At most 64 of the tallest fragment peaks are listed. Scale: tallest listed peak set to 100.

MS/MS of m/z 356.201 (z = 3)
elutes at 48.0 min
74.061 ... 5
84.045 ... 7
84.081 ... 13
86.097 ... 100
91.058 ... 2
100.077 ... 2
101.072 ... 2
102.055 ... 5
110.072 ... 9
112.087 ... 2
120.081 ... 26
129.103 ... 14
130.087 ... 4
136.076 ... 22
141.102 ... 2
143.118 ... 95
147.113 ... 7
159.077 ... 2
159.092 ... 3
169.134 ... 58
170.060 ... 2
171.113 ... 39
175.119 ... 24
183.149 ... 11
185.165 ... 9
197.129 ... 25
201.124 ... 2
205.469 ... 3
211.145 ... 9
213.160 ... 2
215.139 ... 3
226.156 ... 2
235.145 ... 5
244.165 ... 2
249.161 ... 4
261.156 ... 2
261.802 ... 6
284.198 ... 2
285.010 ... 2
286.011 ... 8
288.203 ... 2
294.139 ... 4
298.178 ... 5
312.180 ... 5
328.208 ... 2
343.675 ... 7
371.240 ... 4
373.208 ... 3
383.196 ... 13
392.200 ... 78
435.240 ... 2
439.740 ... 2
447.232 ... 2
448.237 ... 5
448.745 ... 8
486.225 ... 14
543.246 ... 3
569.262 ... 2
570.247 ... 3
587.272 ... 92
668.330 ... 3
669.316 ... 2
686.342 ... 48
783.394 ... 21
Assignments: 175.119 is y1, 312.180 is y2, 486.225 is y3, 587.272 is y4, 294.139 is y4^2+, 686.342 is y5, 343.675 is y5^2+, 783.394 is y6, 392.200 is y6^2+, 261.802 is y6^3+, 448.745 is y7^2+, 171.113 is b2, 284.198 is b3, 569.262 is y4-H2O, 570.247 is y4-NH3, 668.330 is y5-H2O, 669.316 is y5-NH3, 383.196 is y6-H2O^2+, 439.740 is y7-H2O^2+, 143.118 is a2, 169.134 is int. PV-CO, 183.149 is int. LP-CO, 185.165 is int. VL-CO, 197.129 is int. PV, 201.124 is int. VT, 211.145 is int. LP, 213.160 is int. VL, 298.178 is int. PVT, 74.061 is immonium T, 86.097 is immonium L/I, 110.072 is immonium H, 112.087 is immonium R-NH3
Best match: AVLPVTC(pam)HR 90%
Formula: C46H79N15O12S
Theoretical neutral mass: 1065.5753 Da
Backbone bonds with an ion: 7 of 8
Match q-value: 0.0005
Taxon: Homo sapiens
Residues whose order the peaks leave open: A1-V2

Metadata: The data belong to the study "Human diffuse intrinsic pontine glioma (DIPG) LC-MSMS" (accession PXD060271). This sample is of Homo sapiens origin. Whole cell lysates pulled down with anti-Flag affinity gel; eluates run on SDS-PAGE, Coomassie-stained, all bands excised and in-gel digested; LC-MS/MS on Q Exactive HF; proteins searched against human UniProt at 1% FDR. Sample conditions: material: cells; extract: anti-Flag immunoprecipitation. Digestion of the proteins employed trypsin. The peptide ions were fragmented by HCD; the mass spectrometer was Q Exactive HF.